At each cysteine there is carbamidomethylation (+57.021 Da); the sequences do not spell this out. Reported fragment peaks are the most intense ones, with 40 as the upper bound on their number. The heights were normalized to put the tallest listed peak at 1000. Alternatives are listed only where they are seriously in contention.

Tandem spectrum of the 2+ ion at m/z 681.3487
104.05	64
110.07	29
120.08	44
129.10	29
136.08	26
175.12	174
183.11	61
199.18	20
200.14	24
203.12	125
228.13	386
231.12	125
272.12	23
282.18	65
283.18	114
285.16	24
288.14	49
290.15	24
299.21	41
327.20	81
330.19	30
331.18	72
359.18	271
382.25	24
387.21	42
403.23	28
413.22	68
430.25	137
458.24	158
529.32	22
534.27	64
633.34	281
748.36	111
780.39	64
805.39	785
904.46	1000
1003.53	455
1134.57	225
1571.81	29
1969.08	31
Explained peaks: 175.12 [y1]; 290.15 [y2]; 403.23 [y3]; 534.27 [y4]; 633.34 [y5]; 748.36 [y6]; 805.39 [y7]; 904.46 [y8]; 1003.53 [y9]; 1134.57 [y10]; 228.13 [b3]; 359.18 [b4]; 458.24 [b5]; 200.14 [a3]; 331.18 [a4]; 430.25 [a5]; 203.12 [VM-CO internal]; 231.12 [VM internal]; 288.14 [GVM internal]; 330.19 [VMV internal]; 387.21 [GVMV internal]; 104.05 [M immonium]
Proposed sequence: AGVMVVGDVMLDR
Probability: 99%
Calculated monoisotopic mass: 1360.6843 Da; Intensity explained: 85%; Bond coverage: 10 of 12

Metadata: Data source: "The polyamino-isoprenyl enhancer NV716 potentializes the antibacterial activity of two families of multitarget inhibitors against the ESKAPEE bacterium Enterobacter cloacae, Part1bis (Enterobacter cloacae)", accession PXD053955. Taxon: Enterobacter cloacae. Recorded for this sample: strain: ATCC 23355; material: cell lysate; extract: streptavidin enrichment of click-labelled proteins. The enzyme used for digestion was trypsin. The instrument used was Q Exactive Plus. The peak lists were processed by MaxQuant, which moves fragments of known charge to their 1+ m/z.